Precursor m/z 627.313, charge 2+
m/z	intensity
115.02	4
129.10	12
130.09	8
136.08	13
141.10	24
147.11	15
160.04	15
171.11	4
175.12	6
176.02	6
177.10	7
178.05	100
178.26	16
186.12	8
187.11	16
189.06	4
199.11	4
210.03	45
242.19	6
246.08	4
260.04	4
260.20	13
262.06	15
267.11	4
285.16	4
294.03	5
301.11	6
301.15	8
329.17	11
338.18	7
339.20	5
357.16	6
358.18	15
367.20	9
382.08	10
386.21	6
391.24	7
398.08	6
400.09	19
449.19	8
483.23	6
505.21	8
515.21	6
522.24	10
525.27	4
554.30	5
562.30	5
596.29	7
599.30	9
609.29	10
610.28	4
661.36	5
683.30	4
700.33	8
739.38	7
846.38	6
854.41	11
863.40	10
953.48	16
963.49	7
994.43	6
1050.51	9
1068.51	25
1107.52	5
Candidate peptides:
1. [Carbamidomethyl]-KDVDNAYMIK | 80%
2. K[Carbamidomethyl]DVDNAYMIK | 10%
Same sequence; the site is what is uncertain.
Protein match: Keratin, type II cytoskeletal 2 epidermal (KRT2, P35908)
Observed mass: 1252.611 Da
Peak annotations for the leading candidate: 129.10 y1-18, 130.09 y1-17, 136.08 imm(Y), 147.11 y1, 186.12 b1, 242.19 y2-18, 260.20 y2, 301.11 internal DNA, 301.15 b2, 391.24 y3, 554.30 y4, 683.30 b6-17, 700.33 b6, 739.38 y6, 846.38 b7-17, 854.41 y7, 863.40 b7, 953.48 y8, 994.43 b8, 1068.51 y9, 1107.52 b9

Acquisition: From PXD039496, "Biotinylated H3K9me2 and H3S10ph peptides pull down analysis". The sample material stems from Mus musculus. Sample conditions: strain: EGFP-SSC cell line; material: spermatogonial stem cell lysate; time: 48 h differentiation co-culture; extract: biotin-streptavidin peptide pull-down, on-bead digest. Enzymatic digestion was performed using trypsin. What were the spectra measured on? Orbitrap Fusion Lumos. Fragment m/z values are singly charged equivalents where a charge could be assigned, and as recorded otherwise.